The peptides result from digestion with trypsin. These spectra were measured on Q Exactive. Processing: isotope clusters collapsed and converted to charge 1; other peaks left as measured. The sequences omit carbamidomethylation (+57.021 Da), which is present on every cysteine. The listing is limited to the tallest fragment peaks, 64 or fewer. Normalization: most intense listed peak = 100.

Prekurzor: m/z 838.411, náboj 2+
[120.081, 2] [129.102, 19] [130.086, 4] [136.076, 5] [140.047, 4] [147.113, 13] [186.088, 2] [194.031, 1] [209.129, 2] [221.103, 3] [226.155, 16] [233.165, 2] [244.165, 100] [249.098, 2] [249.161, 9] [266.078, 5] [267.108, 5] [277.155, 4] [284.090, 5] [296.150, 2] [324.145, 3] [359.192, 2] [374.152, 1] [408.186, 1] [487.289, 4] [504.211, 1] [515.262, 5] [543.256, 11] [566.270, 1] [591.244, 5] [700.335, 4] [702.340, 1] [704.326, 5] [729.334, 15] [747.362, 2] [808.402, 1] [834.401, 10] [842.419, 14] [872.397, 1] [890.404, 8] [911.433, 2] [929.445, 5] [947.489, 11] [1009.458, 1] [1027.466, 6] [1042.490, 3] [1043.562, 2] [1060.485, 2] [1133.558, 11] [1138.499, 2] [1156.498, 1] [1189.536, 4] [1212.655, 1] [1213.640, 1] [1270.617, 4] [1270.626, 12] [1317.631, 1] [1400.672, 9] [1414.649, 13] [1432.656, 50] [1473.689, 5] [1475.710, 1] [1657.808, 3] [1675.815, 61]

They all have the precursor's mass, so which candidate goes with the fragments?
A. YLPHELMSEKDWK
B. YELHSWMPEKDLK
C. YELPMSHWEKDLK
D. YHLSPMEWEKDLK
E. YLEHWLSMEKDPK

The answer is E, YLEHWLSMEKDPK.

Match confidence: secure, 99%
Assignments: 129.10 is y1-H2O; 130.09 is y1-NH3; 136.08 is immonium Y; 147.11 is y1; 226.16 is y2-H2O; 244.17 is y2; 249.10 is EH-H2O internal; 249.16 is a2; 267.11 is EH internal; 277.16 is b2; 296.15 is HW-CO internal; 324.15 is HW internal; 359.19 is y3; 487.29 is y4; 504.21 is MEKD internal; 515.26 is a4; 543.26 is b4; 566.27 is LEHW internal; 700.34 is y11^2+; 729.33 is b5; 747.36 is y6; 834.40 is y7; 842.42 is b6; 911.43 is b7-H2O; 929.45 is b7; 947.49 is y8; 1042.49 is b8-H2O; 1060.49 is b8; 1133.56 is y9; 1189.54 is b9; 1270.63 is y10; 1317.63 is b10; 1414.65 is b11-H2O; 1432.66 is b11; 1675.82 is p